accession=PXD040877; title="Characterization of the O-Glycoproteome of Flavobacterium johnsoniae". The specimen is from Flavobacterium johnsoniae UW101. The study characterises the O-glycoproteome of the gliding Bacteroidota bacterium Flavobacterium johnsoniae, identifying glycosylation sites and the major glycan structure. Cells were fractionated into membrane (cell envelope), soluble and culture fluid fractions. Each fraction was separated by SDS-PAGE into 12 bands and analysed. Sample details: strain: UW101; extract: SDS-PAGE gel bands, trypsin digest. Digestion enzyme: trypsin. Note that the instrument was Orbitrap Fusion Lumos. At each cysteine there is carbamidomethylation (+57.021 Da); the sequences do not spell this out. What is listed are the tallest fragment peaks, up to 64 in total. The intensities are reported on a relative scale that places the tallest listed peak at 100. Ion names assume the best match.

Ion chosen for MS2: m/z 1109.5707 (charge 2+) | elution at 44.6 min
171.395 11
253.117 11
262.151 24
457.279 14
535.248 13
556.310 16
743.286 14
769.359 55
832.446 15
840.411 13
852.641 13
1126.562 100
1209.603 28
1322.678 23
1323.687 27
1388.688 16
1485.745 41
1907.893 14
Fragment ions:
y2: 262.151
y5: 535.248
y7: 769.359
y10: 1126.562
b6: 556.310
y11-CH4SO: 1209.603
y12-CH4SO: 1322.678
y13-CH4SO: 1485.745
y12-CH4SO 13C: 1323.687
Sequences that fit:
#1 ALGTNVIYLM[+15.9949]PIFPHGTDSR, high
Formula: C100H156N26O29S
Matched intensity: 73%
Bond coverage: 5 of 19
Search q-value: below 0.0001
From protein: Candidate alpha glycosidase Glycoside hydrolase family 13 (Fjoh_1208, A5FKN4)
Organism: Flavobacterium johnsoniae
Observed mass: 2217.127 Da